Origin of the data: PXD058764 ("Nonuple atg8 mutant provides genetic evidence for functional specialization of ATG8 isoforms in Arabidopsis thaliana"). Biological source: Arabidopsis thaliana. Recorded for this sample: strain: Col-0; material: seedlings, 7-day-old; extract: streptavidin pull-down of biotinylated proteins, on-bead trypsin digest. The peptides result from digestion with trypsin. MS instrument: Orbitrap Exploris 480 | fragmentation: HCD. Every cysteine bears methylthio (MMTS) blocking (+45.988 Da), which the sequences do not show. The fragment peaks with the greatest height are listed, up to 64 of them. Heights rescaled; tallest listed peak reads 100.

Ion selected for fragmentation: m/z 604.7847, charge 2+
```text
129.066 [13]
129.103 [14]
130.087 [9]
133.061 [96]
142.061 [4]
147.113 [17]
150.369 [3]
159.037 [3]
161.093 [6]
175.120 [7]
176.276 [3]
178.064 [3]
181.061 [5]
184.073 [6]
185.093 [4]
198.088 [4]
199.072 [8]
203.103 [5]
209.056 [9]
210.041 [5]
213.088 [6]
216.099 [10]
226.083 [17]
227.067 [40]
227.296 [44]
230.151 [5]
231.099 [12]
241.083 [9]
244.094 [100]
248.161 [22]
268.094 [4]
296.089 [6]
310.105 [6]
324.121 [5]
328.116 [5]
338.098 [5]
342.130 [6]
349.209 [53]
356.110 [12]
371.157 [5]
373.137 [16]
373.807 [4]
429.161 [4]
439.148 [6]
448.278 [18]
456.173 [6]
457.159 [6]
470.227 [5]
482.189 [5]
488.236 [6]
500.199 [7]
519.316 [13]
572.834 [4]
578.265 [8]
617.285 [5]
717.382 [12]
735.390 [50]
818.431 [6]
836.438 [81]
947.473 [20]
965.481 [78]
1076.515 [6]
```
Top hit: DQETESAVTTK
Assignment confidence: 99%
Elemental formula: C48H81N13O23 | Precursor mass error: -1.6 ppm | Share of listed intensity explained: 67% | Cleavages seen: 8 of 10 | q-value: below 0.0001 | Neutral mass: 1207.555 Da | Order taken from the database: D1-Q2, E5-S6
Peak annotations:
```text
129.066 [13] = n/a
129.103 [14] = y_1-H2O
130.087 [9] = y_1-NH3
133.061 [96] = n/a
142.061 [4] = n/a
147.113 [17] = y_1
150.369 [3] = n/a
159.037 [3] = n/a
161.093 [6] = n/a
175.120 [7] = n/a
176.276 [3] = n/a
178.064 [3] = n/a
181.061 [5] = n/a
184.073 [6] = n/a
185.093 [4] = internal TT-H2O
198.088 [4] = n/a
199.072 [8] = n/a
203.103 [5] = internal TT
209.056 [9] = n/a
210.041 [5] = n/a
213.088 [6] = internal ET-H2O
216.099 [10] = a_2
226.083 [17] = b_2-H2O
227.067 [40] = b_2-NH3
227.296 [44] = n/a
230.151 [5] = y_2-H2O
231.099 [12] = internal ET
241.083 [9] = n/a
244.094 [100] = b_2
248.161 [22] = y_2
268.094 [4] = n/a
296.089 [6] = n/a
310.105 [6] = n/a
324.121 [5] = n/a
328.116 [5] = n/a
338.098 [5] = n/a
342.130 [6] = n/a
349.209 [53] = y_3
356.110 [12] = b_3-NH3
371.157 [5] = n/a
373.137 [16] = b_3
373.807 [4] = n/a
429.161 [4] = n/a
439.148 [6] = n/a
448.278 [18] = y_4
456.173 [6] = b_4-H2O
457.159 [6] = b_4-NH3
470.227 [5] = n/a
482.189 [5] = n/a
488.236 [6] = n/a
500.199 [7] = n/a
519.316 [13] = y_5
572.834 [4] = n/a
578.265 [8] = n/a
617.285 [5] = n/a
717.382 [12] = y_7-H2O
735.390 [50] = y_7
818.431 [6] = y_8-H2O
836.438 [81] = y_8
947.473 [20] = y_9-H2O
965.481 [78] = y_9
1076.515 [6] = y_10-NH3
```